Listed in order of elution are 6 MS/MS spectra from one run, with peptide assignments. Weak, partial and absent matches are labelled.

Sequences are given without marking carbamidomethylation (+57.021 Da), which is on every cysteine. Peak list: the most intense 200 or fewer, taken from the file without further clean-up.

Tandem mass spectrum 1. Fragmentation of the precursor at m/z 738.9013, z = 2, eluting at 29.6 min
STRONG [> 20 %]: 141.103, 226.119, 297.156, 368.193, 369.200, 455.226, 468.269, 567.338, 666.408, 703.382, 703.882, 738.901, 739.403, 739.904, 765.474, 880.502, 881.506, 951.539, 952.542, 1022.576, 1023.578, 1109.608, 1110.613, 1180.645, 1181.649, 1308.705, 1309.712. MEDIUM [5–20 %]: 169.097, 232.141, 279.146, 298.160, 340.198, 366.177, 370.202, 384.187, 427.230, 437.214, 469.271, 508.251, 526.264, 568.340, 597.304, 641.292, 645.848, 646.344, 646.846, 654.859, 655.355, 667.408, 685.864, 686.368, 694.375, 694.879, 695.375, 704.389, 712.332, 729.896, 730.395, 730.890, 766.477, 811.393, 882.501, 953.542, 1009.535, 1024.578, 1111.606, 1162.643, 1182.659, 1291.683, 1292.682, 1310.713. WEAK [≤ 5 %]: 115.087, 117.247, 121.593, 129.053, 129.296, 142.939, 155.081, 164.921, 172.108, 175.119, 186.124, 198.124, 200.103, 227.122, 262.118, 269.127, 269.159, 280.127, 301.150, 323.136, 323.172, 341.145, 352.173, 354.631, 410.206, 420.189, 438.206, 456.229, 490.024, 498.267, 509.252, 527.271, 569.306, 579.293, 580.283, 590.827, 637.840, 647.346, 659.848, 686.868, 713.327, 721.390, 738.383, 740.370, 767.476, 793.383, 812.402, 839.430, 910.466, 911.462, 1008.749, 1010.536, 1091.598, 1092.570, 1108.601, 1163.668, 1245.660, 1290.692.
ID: APQASAADVVVVHGR
Confidence: 0.99
Next best: none in contention
What each peak is:
738.901 parent^2
1109.608 y(11)
739.403 parent^2 M+1
1180.645 y(12)
951.539 y(9)
703.382 y(14)^2
1022.576 y(10)
880.502 y(8)
1181.649 y(12) M+1
1110.613 y(11) M+1
297.156 b(3)
703.882 y(14)^2 M+1
739.904 parent^2 M+2
369.200 y(3)
368.193 b(4)
666.408 y(6)
765.474 y(7)
1023.578 y(10) M+1
952.542 y(9) M+1
226.119 PQ internal
468.269 y(4)
1308.705 y(13)
567.338 y(5)
881.506 y(8) M+1
455.226 b(5)
1309.712 y(13) M+1
141.103 a(2)
526.264 b(6)
169.097 b(2)
232.141 y(2)
508.251 b(6)-18
766.477 y(7) M+1
646.344 y(13)-17^2
1182.659 y(12) M+2
1111.606 y(11) M+2
729.896 parent-18^2
667.408 y(6) M+1
437.214 b(5)-18
704.389 y(14)^2 M+2
730.395 parent-18^2 M+1
645.848 y(13)-18^2
568.340 y(5) M+1
953.542 y(9) M+2
1291.683 y(13)-17
712.332 b(8)
1024.578 y(10) M+2
646.846 y(13)-17^2 M+1
279.146 b(3)-18
597.304 b(7)
469.271 y(4) M+1
1310.713 y(13) M+2
811.393 b(9)
340.198 a(4)
298.160 b(3) M+1
1009.535 b(11)
654.859 y(13)^2
1292.682 y(13)-17 M+1
370.202 y(3) M+1
384.187 PQAS internal
427.230 a(5)
694.879 y(14)-18^2 M+1
694.375 y(14)-18^2
695.375 y(14)-18^2 M+2
1162.643 y(12)-18
498.267 a(6)
910.466 b(10)
456.229 b(5) M+1
911.462 b(10) M+1
812.402 b(9) M+1
175.119 y(1)
579.293 b(7)-18
1245.660 b(13)
200.103 QA internal
1290.692 y(13)-18
767.476 y(7) M+2
198.124 PQ-28 internal
1091.598 y(11)-18
1010.536 b(11) M+1
227.122 PQ internal M+1
647.346 y(13)-17^2 M+2
509.252 b(6)-18 M+1
1108.601 b(12)
172.108 QA-28 internal
527.271 b(6) M+1
352.173 y(3)-17
301.150 ASAA internal
793.383 b(9)-18
569.306 a(7)
590.827 y(12)^2
269.159 a(3)
280.127 b(3)-17

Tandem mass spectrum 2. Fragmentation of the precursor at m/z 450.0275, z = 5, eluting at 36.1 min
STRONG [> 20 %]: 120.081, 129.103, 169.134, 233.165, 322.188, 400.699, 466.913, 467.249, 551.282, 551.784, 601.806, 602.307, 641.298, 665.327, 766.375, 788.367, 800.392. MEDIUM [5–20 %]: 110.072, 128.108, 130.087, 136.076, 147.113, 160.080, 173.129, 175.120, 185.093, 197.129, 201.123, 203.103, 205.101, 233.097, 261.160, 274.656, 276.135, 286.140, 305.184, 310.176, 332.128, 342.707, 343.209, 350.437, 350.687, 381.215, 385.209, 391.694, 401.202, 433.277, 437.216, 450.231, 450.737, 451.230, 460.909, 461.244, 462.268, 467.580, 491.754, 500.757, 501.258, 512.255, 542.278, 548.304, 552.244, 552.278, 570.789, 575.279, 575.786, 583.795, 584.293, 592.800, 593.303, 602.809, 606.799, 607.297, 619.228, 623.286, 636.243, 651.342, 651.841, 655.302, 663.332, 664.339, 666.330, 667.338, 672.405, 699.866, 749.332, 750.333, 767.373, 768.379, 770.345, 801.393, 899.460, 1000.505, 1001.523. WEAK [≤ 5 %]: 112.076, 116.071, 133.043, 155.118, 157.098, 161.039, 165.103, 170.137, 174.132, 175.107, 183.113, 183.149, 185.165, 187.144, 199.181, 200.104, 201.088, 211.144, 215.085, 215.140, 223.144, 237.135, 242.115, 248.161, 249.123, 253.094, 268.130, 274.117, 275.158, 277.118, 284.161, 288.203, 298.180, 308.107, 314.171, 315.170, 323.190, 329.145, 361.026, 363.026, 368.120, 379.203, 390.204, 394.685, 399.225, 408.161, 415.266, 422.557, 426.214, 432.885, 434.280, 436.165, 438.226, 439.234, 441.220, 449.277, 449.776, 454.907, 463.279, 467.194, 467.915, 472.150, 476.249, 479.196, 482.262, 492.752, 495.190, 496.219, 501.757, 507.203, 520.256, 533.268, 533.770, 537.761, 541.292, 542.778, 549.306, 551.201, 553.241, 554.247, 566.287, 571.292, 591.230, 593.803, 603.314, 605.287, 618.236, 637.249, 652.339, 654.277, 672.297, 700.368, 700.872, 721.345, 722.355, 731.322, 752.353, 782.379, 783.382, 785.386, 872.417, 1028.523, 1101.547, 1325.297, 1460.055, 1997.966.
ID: CFQAEIVPVTTTVHDDKGTK
Confidence: 0.99
Next best: none in contention
What each peak is:
601.806 y(11)^2
120.081 immonium F
602.307 y(11)^2 M+1
551.282 y(10)^2
466.913 y(13)^3
551.784 y(10)^2 M+1
800.392 y(7)
129.103 y(1)-18
400.699 y(7)^2
467.249 y(13)^3 M+1
500.757 y(9)^2
602.809 y(11)^2 M+2
663.332 y(6)
433.277 y(4)
147.113 y(1)
636.243 b(5)
749.332 b(6)
110.072 immonium H
801.393 y(7) M+1
651.342 y(12)^2
592.800 y(11)-18^2
130.087 y(1)-17
401.202 y(7)^2 M+1
651.841 y(12)^2 M+1
305.184 y(3)
593.303 y(11)-18^2 M+1
548.304 y(5)
501.258 y(9)^2 M+1
1000.505 y(9)
391.694 y(7)-18^2
699.866 y(13)^2
664.339 y(6) M+1
899.460 y(8)
542.278 y(10)-18^2
467.580 y(13)^3 M+2
491.754 y(9)-18^2
274.656 y(5)^2
750.333 b(6) M+1
731.322 b(6)-18
133.043 a(1)
434.280 y(4) M+1
700.368 y(13)^2 M+1
507.203 b(4)
248.161 y(2)
603.314 y(11)^2 M+3
782.379 y(7)-18
308.107 b(2)
368.120 HDD internal
496.219 HDDK internal
549.306 y(5) M+1
700.872 y(13)^2 M+2
1101.547 y(10)
637.249 b(5) M+1
652.339 y(12)^2 M+2
783.382 y(7)-18 M+1
593.803 y(11)-18^2 M+2
618.236 b(5)-18
501.757 y(9)^2 M+2
436.165 b(3)
542.778 y(10)-18^2 M+1
314.171 AEI internal
329.145 QAE internal
399.225 PVTT internal
275.158 y(5)^2 M+1
467.915 y(13)^3 M+3
439.234 TTVH internal
415.266 y(4)-18
116.071 y(2)-17^2

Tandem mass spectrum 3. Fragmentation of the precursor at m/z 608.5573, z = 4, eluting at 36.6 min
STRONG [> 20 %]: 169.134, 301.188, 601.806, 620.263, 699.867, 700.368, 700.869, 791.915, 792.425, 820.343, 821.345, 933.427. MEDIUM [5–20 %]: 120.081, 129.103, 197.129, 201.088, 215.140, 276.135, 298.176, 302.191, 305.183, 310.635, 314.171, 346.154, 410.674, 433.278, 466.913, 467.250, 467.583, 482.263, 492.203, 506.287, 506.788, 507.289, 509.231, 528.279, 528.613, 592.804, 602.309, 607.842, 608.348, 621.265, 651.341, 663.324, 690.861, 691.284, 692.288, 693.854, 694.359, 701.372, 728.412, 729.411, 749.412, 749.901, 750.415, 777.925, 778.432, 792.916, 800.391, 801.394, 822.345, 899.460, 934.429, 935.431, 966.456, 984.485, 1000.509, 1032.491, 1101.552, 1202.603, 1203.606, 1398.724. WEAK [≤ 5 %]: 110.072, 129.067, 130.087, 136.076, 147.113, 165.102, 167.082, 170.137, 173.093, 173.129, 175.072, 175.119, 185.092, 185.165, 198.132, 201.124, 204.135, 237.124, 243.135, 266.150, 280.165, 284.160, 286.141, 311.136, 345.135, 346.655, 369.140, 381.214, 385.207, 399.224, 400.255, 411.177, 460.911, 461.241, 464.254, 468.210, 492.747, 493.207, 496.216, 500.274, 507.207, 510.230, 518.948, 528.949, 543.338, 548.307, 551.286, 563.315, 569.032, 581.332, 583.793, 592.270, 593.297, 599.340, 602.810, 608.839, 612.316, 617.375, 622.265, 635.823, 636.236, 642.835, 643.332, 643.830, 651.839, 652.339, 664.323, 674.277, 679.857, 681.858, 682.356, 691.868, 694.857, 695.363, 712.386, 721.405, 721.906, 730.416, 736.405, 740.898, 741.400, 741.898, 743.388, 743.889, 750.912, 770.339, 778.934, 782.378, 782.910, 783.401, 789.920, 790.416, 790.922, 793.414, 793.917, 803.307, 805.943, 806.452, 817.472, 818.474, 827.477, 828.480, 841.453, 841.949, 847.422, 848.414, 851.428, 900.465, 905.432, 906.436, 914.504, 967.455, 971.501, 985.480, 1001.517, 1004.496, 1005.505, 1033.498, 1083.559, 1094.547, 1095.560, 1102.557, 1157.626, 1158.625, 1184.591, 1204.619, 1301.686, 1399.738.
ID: KGCFQAEIVPVTTTVHDDKGTK
Confidence: 0.90
Next best: none in contention
What each peak is:
699.867 y(13)^2
700.368 y(13)^2 M+1
700.869 y(13)^2 M+2
601.806 y(11)^2
466.913 y(13)^3
800.391 y(7)
602.309 y(11)^2 M+1
1202.603 y(11)
690.861 y(13)-18^2
467.250 y(13)^3 M+1
120.081 immonium F
899.460 y(8)
1203.606 y(11) M+1
701.372 y(13)^2 M+3
433.278 y(4)
314.171 AEI internal
651.341 y(12)^2
129.103 y(1)-18
298.176 PVT internal
1000.509 y(9)
346.154 b(3)
801.394 y(7) M+1
1398.724 y(13)
1101.552 y(10)
467.583 y(13)^3 M+2
305.183 y(3)
592.804 y(11)-18^2
147.113 y(1)
651.839 y(12)^2 M+1
602.810 y(11)^2 M+2
806.452 y(15)^2 M+1
805.943 y(15)^2
548.307 y(5)
900.465 y(8) M+1
1102.557 y(10) M+1
500.274 PVTTT internal
1399.738 y(13) M+1
1001.517 y(9) M+1
1184.591 y(11)-18
551.286 y(10)^2
593.297 y(11)-17^2
280.165 PVT-18 internal
599.340 PVTTTV internal
782.378 y(7)-18
1204.619 y(11) M+2
399.224 PVTT internal
130.087 y(1)-17
110.072 immonium H
496.216 HDDK internal
652.339 y(12)^2 M+2
507.207 CFQA internal

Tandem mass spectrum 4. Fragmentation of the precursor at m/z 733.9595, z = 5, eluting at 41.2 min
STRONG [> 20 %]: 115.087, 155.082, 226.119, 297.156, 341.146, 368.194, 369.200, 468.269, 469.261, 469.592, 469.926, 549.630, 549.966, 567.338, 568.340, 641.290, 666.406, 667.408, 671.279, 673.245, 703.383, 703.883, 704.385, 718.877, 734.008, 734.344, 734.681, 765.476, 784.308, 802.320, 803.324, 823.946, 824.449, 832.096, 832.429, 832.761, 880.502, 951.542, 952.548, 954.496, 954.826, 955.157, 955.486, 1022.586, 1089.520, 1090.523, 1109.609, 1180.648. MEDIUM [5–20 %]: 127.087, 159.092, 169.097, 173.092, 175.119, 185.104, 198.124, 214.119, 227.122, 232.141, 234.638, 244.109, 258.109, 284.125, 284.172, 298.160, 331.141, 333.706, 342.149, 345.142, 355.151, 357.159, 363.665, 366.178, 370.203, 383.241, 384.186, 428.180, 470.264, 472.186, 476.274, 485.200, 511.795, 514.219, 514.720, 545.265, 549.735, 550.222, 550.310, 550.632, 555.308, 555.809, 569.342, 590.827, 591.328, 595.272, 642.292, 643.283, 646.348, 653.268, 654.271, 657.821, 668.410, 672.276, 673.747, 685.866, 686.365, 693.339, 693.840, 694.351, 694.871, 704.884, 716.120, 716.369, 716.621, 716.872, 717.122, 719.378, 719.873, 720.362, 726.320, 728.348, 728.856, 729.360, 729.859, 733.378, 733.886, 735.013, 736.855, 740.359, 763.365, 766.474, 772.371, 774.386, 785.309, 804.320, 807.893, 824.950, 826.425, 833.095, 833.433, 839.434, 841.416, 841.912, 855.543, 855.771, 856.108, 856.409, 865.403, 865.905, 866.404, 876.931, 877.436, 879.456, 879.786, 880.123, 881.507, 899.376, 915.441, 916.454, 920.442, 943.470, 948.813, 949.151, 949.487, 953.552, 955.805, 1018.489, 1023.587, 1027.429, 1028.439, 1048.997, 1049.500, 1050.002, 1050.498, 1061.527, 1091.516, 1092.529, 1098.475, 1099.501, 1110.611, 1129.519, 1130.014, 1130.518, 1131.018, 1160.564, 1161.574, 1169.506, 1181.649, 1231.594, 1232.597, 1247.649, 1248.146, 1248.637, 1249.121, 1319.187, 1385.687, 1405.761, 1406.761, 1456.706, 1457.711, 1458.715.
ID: (carb)-GHLRGPADSGWMPQAAPCLSGAPQASAADVVVVHGR
Confidence: 0.90
Next best: none in contention
What each peak is:
567.338 y(5)
226.119 PQ internal
666.406 y(6)
703.383 y(14)^2
468.269 y(4)
703.883 y(14)^2 M+1
469.261 y(14)^3
369.200 y(3)
297.156 PQA internal
880.502 y(8)
469.592 y(14)^3 M+1
951.542 y(9)
341.146 GPAD internal
667.408 y(6) M+1
568.340 y(5) M+1
765.476 y(7)
1109.609 y(11)
368.194 PQAA internal
155.082 GP internal
704.385 y(14)^2 M+2
1180.648 y(12)
952.548 y(9) M+1
1022.586 y(10)
469.926 y(14)^3 M+2
590.827 y(12)^2
881.507 y(8) M+1
1110.611 y(11) M+1
232.141 y(2)
127.087 GP-28 internal
331.141 SGW internal
550.310 y(5)-17
198.124 PQ-28 internal
1181.649 y(12) M+1
555.308 y(11)^2
159.092 immonium W
284.125 PAD internal
766.474 y(7) M+1
175.119 y(1)
333.706 y(6)^2
1023.587 y(10) M+1
428.180 PADSG internal
591.328 y(12)^2 M+1
227.122 PQ internal M+1
284.172 y(5)^2
370.203 y(3) M+1
646.348 y(13)-17^2
476.274 y(9)^2
383.241 y(7)^2
555.809 y(11)^2 M+1
470.264 y(14)^3 M+3
1405.761 y(14)
345.142 SAAD internal
668.410 y(6) M+2
1406.761 y(14) M+1
694.871 y(14)-17^2
234.638 y(4)^2
244.109 GW internal
704.884 y(14)^2 M+3
953.552 y(9) M+2
511.795 y(10)^2
298.160 PQA internal M+1
569.342 y(5) M+2
185.104 y(3)^2
169.097 PA internal
384.186 PQAS internal
342.149 GPAD internal M+1
258.109 AAD internal
357.159 MPQ internal

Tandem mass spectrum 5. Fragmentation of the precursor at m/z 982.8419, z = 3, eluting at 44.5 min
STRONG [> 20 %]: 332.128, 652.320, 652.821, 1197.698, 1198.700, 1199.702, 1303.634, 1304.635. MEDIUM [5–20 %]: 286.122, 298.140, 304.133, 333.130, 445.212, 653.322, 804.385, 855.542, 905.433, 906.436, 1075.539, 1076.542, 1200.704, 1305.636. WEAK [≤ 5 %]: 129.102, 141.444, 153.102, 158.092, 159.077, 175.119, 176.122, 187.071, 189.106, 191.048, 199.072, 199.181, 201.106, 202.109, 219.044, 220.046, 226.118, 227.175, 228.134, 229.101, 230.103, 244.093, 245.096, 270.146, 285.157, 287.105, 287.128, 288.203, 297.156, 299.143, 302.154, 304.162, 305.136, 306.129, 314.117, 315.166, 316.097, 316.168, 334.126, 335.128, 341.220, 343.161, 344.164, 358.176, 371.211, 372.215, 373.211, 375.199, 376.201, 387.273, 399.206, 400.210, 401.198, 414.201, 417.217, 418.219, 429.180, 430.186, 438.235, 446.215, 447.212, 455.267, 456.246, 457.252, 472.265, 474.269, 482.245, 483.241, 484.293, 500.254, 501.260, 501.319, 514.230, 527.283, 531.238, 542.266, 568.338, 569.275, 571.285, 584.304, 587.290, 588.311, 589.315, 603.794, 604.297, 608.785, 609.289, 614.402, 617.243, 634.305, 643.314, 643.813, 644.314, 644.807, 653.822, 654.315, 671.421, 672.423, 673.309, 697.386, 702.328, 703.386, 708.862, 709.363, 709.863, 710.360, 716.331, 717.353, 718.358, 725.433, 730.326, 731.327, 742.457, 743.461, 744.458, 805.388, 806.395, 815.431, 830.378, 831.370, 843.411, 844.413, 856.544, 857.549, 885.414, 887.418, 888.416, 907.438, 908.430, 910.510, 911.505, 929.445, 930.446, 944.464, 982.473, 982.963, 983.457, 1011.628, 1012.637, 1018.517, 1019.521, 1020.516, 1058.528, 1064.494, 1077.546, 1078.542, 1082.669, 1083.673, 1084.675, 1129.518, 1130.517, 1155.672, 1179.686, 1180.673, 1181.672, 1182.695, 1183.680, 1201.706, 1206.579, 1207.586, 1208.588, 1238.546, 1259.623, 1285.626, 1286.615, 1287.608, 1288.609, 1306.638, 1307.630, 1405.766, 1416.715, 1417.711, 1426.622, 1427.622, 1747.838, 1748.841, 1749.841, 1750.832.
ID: RLMEKEKARDCLIPMGITSENVAER
Confidence: 0.90
Next best: none in contention
What each peak is:
1303.634 y(12)
652.320 y(12)^2
1304.635 y(12) M+1
652.821 y(12)^2 M+1
1305.636 y(12) M+2
905.433 y(8)
653.322 y(12)^2 M+2
1075.539 y(10)
906.436 y(8) M+1
286.122 PMG internal
1076.542 y(10) M+1
804.385 y(7)
1306.638 y(12) M+3
399.206 IPMG internal
653.822 y(12)^2 M+3
175.119 y(1)
343.161 ENV internal
1206.579 y(11)
588.311 y(5)
708.862 y(13)^2
1018.517 y(9)
709.363 y(13)^2 M+1
375.199 y(3)
805.388 y(7) M+1
717.353 y(6)
1077.546 y(10) M+2
1207.586 y(11) M+1
907.438 y(8) M+2
643.314 y(12)-18^2
1019.521 y(9) M+1
1286.615 y(12)-17
500.254 PMGIT internal
643.813 y(12)-18^2 M+1
709.863 y(13)^2 M+2
400.210 IPMG internal M+1
1208.588 y(11) M+2
589.315 y(5) M+1
474.269 y(4)
1285.626 y(12)-18
304.162 y(2)
603.794 y(11)^2
1287.608 y(12)-17 M+1
287.128 PMG internal M+1
344.164 ENV internal M+1
718.358 y(6) M+1
806.395 y(7) M+2
644.314 y(12)-18^2 M+2
1416.715 y(13)
1020.516 y(9) M+2
376.201 y(3) M+1
604.297 y(11)^2 M+1
1288.609 y(12)-17 M+2
414.201 ENVA internal
501.260 PMGIT internal M+1
1417.711 y(13) M+1
1078.542 y(10) M+3
455.267 LIPM internal
358.176 y(3)-17
710.360 y(13)^2 M+3
571.285 y(5)-17
587.290 PMGITS internal
158.092 y(1)-17
887.418 y(8)-18
176.122 y(1) M+1
285.157 NVA internal
302.154 MGI internal

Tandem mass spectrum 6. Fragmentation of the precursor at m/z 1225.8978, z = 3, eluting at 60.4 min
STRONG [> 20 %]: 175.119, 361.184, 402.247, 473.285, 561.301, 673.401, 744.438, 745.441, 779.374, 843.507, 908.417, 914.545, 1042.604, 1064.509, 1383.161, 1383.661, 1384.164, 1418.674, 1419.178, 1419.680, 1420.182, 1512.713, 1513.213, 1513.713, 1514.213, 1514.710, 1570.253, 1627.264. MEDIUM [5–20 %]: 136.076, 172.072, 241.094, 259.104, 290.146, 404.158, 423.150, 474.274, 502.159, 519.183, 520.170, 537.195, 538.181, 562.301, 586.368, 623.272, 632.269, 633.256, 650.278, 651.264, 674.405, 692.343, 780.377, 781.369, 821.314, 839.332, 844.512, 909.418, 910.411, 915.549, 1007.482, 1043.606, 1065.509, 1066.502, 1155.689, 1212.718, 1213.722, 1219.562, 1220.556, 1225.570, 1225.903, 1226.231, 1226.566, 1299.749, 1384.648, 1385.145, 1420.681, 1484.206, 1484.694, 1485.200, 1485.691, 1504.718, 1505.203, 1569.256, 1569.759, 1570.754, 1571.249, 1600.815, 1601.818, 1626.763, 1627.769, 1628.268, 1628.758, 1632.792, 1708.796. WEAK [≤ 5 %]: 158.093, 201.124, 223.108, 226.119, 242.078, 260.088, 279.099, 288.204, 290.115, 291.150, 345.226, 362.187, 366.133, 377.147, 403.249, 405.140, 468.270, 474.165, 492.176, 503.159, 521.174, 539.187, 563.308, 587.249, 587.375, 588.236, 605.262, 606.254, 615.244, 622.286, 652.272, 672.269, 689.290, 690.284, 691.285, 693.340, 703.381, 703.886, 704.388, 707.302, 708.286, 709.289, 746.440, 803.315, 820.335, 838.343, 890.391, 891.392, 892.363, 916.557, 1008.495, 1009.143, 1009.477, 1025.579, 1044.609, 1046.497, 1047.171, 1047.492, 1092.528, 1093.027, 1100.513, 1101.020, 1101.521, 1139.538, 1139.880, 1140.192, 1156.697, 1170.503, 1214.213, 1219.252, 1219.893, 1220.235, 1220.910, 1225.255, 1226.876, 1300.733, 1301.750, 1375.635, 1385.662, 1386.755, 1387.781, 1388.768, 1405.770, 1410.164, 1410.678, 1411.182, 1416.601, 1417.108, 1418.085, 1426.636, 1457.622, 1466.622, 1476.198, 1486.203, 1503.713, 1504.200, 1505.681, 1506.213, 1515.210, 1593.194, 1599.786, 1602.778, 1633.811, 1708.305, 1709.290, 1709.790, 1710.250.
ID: NGSYDIGMACGVESMSLADRGNPGNITSRLM(ox)EKE
Confidence: 0.40
Next best: NGSYDIGMACGVESM(ox)SLADRGNPGNITSRLMEKE (prob. 0.20)
Positional isomers that this scan does not fully resolve.
What each peak is, taking the likeliest candidate:
520.170 b(5)-17
537.195 b(5)
633.256 b(6)-17
519.183 b(5)-18
404.158 b(4)-18
136.076 immonium Y
241.094 b(3)-18
632.269 b(6)-18
172.072 b(2)
650.278 b(6)
259.104 b(3)
821.314 b(8)-17
405.140 b(4)-17
622.286 a(6)
689.290 b(7)-18
838.343 b(8)
242.078 b(3)-17
521.174 b(5)-17 M+1
820.335 b(8)-18
707.302 b(7)
1375.635 y(25)-17^2

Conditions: Organism(s): Homo sapiens. Fragmentation technique: HCD.